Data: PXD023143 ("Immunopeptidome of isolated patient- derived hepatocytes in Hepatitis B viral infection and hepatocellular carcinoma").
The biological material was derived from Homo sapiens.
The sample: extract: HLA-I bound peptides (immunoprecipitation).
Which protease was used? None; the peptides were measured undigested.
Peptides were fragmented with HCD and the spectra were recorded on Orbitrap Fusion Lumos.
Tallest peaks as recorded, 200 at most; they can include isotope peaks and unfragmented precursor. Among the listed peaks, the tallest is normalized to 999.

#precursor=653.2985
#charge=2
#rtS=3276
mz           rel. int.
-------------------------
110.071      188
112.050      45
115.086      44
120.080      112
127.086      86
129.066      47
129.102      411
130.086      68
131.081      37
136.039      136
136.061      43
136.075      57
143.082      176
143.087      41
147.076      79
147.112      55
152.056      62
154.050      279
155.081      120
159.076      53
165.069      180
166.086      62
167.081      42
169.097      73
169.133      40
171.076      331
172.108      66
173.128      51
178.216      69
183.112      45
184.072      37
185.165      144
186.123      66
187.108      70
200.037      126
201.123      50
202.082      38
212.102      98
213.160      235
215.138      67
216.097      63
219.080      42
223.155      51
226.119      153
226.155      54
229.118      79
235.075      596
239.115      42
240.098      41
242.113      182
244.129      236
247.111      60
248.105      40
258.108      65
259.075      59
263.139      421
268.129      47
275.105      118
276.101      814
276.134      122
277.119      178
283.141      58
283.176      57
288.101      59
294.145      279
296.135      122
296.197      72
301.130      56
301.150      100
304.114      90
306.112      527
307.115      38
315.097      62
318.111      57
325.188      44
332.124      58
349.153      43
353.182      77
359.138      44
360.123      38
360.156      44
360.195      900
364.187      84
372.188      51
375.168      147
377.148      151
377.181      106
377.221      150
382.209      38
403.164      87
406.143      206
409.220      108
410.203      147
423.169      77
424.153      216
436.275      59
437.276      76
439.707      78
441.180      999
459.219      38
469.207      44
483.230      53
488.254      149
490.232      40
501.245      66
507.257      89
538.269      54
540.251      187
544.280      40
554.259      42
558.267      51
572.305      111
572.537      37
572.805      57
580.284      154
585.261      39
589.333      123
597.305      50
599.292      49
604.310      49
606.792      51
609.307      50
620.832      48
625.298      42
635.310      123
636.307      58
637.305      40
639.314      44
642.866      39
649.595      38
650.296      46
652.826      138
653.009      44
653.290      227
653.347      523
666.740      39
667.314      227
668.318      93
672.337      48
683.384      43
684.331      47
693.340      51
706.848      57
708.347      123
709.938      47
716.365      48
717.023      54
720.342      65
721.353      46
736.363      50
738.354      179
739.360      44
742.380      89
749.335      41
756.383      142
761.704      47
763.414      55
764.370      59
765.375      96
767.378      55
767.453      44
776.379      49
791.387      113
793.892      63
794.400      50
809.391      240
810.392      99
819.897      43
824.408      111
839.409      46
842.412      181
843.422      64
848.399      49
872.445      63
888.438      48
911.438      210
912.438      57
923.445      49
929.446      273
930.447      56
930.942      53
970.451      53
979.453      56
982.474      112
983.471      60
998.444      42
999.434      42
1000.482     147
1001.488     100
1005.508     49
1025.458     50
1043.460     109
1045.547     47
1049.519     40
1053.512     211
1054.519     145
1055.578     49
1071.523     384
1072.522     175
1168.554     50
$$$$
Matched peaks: y1 +F at 166.086 | y2 +P at 263.139 | y3 +T at 364.187 | y4 +H at 501.245 | y5 +G at 558.267 | y8 +GNL at 842.412 | y9 +S at 929.446 | y10 +A at 1000.482 | y11 +A at 1071.523 | b2 +SM[+15.9949] at 235.075 | b3 +A at 306.112 | b4 +A at 377.148 | b11 at 1043.460 | y4-H2O at 483.230 | y5-H2O at 540.251 | y7-H2O at 767.378 | y8-H2O at 824.408 | y9-H2O at 911.438 | y10-H2O at 982.474 | y11-H2O at 1053.512 | b2-CH4SO at 171.076 | b3-CH4SO at 242.113 | b3-H2O at 288.101 | b4-H2O at 359.138 | b8-CH4SO at 684.331 | b11-CH4SO at 979.453 | a4 at 349.153 | int ASG at 216.097 | int GHT at 296.135 | int SGNL at 372.188 | int LGHT at 409.220 | Imm-H at 110.071 | Imm-F at 120.080 | b3+i at 307.115 | y8+i at 843.422 | y9-H2O+i at 912.438 | y9+i at 930.447 | y10-H2O+i at 983.471 | y10+i at 1001.488 | y11-H2O+i at 1054.519 | y11+i at 1072.522
Putative peptide: SM[+15.9949]AASGNLGHTPF
Estimated probability: 99%
Close rivals: none
Mods: oxidation on M2; Elemental formula: C55H84N16O19S; Precursor mass error: +0.4 ppm; Backbone bonds with an ion: 9 of 12; Organism: Homo sapiens; Measured neutral mass: 1304.582 Da; Residues whose order the peaks leave open: S1-M2, G6-L8